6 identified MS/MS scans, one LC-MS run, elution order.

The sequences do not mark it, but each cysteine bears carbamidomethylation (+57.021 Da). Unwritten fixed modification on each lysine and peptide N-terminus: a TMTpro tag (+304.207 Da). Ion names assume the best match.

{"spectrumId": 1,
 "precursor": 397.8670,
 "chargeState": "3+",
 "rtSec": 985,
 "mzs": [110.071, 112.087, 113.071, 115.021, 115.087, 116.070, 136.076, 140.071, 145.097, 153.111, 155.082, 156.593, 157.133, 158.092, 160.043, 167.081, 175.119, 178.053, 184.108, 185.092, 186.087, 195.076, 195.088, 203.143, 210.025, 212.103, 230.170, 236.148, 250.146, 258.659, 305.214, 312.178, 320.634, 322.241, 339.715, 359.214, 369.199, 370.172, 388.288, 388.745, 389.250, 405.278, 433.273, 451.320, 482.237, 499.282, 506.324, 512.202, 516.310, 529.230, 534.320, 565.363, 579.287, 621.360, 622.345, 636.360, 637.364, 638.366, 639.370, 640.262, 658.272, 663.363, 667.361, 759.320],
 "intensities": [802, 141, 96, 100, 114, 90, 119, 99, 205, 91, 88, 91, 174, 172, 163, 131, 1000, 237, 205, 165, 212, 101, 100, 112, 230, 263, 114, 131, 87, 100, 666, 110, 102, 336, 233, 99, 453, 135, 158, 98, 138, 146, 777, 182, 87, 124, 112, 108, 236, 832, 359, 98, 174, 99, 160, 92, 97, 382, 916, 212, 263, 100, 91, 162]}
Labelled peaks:
y1 +R 175.119
y2 +H 312.178
y2++ 156.593
y3 +G 369.199
y4 +C 529.230
y5 +E 658.272
y6 +T 759.320
b1 +Q 433.273
b2 +T 534.320
b3 +E 663.363
y1-NH3 158.092
y4-NH3 512.202
y5-H2O 640.262
y5-H2O++ 320.634
b2-H2O 516.310
a1 405.278
a2 506.324
internal GH 195.088
imm. H 110.071
imm. R-NH3 112.087
tag ion 305.214
Likeliest peptide: QTECGHR - almost certain
Precursor mass error: +0.4 ppm
Cleavages seen: 6 of 6
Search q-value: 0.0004
From protein: TNF receptor-associated factor 3 (Traf3, Q60803)
Order not fixed by the main ion series: none

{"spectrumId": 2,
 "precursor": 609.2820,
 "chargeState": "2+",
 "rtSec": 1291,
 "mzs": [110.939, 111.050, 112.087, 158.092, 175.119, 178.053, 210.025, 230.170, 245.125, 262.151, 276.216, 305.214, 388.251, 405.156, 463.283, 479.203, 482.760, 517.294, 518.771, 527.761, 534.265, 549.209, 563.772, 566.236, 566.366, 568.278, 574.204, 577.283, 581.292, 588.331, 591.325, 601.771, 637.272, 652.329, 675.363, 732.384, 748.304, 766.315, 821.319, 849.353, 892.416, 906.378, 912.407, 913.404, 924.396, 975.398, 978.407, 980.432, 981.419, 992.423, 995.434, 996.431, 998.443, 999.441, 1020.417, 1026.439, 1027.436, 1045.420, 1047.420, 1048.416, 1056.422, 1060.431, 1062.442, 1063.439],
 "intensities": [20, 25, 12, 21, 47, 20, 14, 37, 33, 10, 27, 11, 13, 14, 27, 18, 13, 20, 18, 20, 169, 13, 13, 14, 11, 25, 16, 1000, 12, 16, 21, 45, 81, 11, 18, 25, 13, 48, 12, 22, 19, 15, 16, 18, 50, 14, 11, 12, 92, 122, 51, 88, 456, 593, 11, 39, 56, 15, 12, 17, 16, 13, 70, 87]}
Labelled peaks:
y1 +R 175.119
y2 +S 262.151
y4 +GC 479.203
y5 +S 566.236
y6 +A 637.272
y7 +E 766.315
b2 +M(ox)E 581.292
b3 +A 652.329
y1-NH3 158.092
y2-NH3 245.125
y3-NH3 405.156
y5-NH3 549.209
y7-H2O 748.304
b2-CH4SO 517.294
b3-CH4SO 588.331
b4-CH4SO 675.363
b5-CH4SO 732.384
b6-CH4SO 892.416
precursor-CH4SO++ 577.283
imm. R-NH3 112.087
tag ion 305.214
Likeliest peptide: M(ox)EASGCSR - highly likely
Precursor mass error: -0.5 ppm
Cleavages seen: 6 of 7
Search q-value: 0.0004
From protein: Obscurin (Obscn, A2AAJ9)
Order not fixed by the main ion series: G5-C6

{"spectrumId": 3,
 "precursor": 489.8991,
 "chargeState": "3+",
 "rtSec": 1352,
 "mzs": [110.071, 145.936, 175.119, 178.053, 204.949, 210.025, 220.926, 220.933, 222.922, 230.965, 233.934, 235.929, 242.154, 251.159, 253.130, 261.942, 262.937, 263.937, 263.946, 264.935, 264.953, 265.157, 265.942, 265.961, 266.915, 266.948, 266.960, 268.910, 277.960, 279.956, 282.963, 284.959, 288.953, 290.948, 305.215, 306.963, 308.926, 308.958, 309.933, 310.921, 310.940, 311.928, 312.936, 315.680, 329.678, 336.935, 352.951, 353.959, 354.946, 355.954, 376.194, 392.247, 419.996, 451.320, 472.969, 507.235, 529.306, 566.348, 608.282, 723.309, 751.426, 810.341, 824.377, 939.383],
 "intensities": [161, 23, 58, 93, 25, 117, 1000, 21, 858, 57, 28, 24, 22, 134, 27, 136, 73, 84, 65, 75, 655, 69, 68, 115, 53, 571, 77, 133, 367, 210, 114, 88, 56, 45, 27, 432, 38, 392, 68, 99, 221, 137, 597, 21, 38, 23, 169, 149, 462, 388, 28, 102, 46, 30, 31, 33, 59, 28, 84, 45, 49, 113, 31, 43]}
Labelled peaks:
y1 +R 175.119
y3 +SN 376.194
y4 +M 507.235
y5 +T 608.282
y6 +D 723.309
y7 +S 810.341
y8 +E 939.383
b1 +S 392.247
b2 +H 529.306
b2++ 265.157
b3++ +E 329.678
imm. H 110.071
tag ion 305.215
Likeliest peptide: SHESDTMSNR - highly likely
Precursor mass error: +0.7 ppm
Cleavages seen: 8 of 9
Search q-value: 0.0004
From protein: E3 ubiquitin-protein ligase UBR3 (Ubr3, Q5U430)
Order not fixed by the main ion series: S8-N9

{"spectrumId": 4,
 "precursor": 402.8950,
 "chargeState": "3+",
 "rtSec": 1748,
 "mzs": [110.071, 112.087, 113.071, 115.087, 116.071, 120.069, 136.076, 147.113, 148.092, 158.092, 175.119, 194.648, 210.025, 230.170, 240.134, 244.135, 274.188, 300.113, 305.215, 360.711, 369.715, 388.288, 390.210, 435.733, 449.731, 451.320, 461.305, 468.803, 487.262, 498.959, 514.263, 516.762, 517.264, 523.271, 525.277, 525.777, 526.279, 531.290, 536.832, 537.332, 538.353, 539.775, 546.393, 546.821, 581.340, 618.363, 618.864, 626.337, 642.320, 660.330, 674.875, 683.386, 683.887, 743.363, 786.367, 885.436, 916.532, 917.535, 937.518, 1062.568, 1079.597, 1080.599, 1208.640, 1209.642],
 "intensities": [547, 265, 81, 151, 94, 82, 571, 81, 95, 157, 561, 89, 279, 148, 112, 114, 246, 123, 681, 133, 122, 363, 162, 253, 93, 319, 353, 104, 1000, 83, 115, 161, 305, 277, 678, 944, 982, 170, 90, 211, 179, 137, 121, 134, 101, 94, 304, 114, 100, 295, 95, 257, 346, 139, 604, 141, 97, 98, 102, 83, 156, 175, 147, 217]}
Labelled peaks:
y1 +R 175.119
y4 +GTG 390.210
y5 +P 487.262
y5++ 244.135
b3++ +VCR 360.711
y1-NH3 158.092
y6-NH3 626.337
y7-NH3 786.367
imm. R-NH3 112.087
tag ion 305.215
Likeliest peptide: VCRPGTGR - highly likely
Precursor mass error: +0.7 ppm
Cleavages seen: 3 of 7
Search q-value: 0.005
From protein: tRNA (guanine(6)-N(2))-methyltransferase THUMP3 (Thumpd3, P97770)
Order not fixed by the main ion series: V1-R3, G5-G7

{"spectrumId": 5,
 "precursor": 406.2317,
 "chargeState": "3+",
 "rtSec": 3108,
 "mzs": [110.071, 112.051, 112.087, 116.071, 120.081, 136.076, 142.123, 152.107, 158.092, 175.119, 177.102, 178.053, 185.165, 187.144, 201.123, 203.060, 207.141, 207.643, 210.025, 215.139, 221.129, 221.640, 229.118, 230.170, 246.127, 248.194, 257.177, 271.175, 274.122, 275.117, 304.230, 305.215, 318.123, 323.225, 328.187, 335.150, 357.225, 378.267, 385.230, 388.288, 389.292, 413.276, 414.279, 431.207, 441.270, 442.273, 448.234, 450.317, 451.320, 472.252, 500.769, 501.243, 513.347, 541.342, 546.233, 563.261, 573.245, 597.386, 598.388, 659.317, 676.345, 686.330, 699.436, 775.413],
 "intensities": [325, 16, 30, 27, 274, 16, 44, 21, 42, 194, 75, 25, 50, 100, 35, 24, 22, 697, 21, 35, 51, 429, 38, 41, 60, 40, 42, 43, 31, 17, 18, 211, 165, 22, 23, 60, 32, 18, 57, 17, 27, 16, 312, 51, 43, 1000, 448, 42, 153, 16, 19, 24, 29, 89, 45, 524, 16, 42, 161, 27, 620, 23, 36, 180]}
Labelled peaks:
y1 +R 175.119
y2 +C 335.150
y3 +L 448.234
y4 +D 563.261
y5 +L 676.345
y6 +V 775.413
b1 +H 442.273
b1++ 221.640
b2 +V 541.342
b2++ 271.175
b4++ +LD 385.230
y1-NH3 158.092
y2-NH3 318.123
y3-NH3 431.207
y4-NH3 546.233
y5-NH3 659.317
a1 414.279
a2 513.347
internal LD-CO 201.123
internal LD 229.118
internal LC-CO 246.127
internal LC 274.122
internal VLD 328.187
internal VLDL 441.270
imm. H 110.071
imm. R-NH3 112.087
tag ion 305.215
Likeliest peptide: HVLDLCR - almost certain
Precursor mass error: +1.2 ppm
Cleavages seen: 6 of 6
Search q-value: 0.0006
From protein: Exostosin-like 3 (Extl3, Q9WVL6)
Order not fixed by the main ion series: none

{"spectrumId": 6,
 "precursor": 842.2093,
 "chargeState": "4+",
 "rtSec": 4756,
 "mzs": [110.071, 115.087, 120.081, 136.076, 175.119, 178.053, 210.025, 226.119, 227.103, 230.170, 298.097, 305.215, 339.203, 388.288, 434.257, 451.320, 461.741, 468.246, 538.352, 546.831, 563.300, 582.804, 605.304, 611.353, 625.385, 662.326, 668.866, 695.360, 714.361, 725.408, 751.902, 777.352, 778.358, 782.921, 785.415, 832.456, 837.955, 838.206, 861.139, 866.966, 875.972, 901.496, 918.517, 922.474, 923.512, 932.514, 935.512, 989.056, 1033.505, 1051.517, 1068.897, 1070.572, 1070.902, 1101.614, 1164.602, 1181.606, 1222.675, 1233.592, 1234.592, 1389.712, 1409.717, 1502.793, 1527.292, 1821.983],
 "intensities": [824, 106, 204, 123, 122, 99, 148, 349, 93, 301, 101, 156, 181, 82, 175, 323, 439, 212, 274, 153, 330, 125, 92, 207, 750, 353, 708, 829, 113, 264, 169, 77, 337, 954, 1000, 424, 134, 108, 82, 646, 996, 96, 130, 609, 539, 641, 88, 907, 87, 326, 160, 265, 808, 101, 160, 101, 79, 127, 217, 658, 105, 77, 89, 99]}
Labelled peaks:
y1 +K 451.320
y2 +S 538.352
y3 +S 625.385
y4 +C 785.415
y5 +H 922.474
y5++ 461.741
y6 +E 1051.517
y7 +L 1164.602
y7++ 582.804
y9 +PQ 1389.712
y9++ 695.360
y10 +L 1502.793
y10++ 751.902
y13++ +VSI 901.496
b1 +E 434.257
b2 +E 563.300
b4++ +PK 546.831
b5++ +E 611.353
b6++ +D 668.866
b7++ +I 725.408
b8++ +D 782.921
b9++ +V 832.456
b10++ +S 875.972
b11++ +I 932.514
b12++ +L 989.056
b14++ +PQ 1101.614
b16++ +LE 1222.675
b17+++ +H 861.139
y6-H2O 1033.505
b10-H2O++ 866.966
b11-H2O++ 923.512
precursor-NH3++++ 837.955
internal PQ 226.119
internal EP 227.103
internal HC 298.097
internal LPQ 339.203
internal PQLE 468.246
internal PQLEH 605.304
imm. H 110.071
tag ion 305.215
precursor-NH3++++ isotope 838.206
Likeliest peptide: EEPKEDIDVSILPQLEHCSSK - almost certain
Precursor mass error: +2.2 ppm
Cleavages seen: 18 of 20
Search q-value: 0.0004
From protein: Gamma-aminobutyric acid type B receptor subunit 1 (Gabbr1, Q9WV18)
Order not fixed by the main ion series: P3-K4, P13-Q14

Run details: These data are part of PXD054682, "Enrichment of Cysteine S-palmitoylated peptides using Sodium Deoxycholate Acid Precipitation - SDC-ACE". Species in the dataset: Acyrthosiphon pisum and Mus musculus. Recorded for this sample: material: tissue membrane protein fraction (pooled TMT mix of six tissues); tmt channels: kidney, heart, brain, liver, brown adipose tissue, white adipose tissue (2 replicates each), tissue mixture; extract: SDC-ACE enriched de-palmitoylated peptides; method: TMTpro labelling, high pH RP fractionation, Orbitrap Exploris 480, HCD; fraction: high pH fraction 04. Digestion: trypsin. Acquired with HCD fragmentation.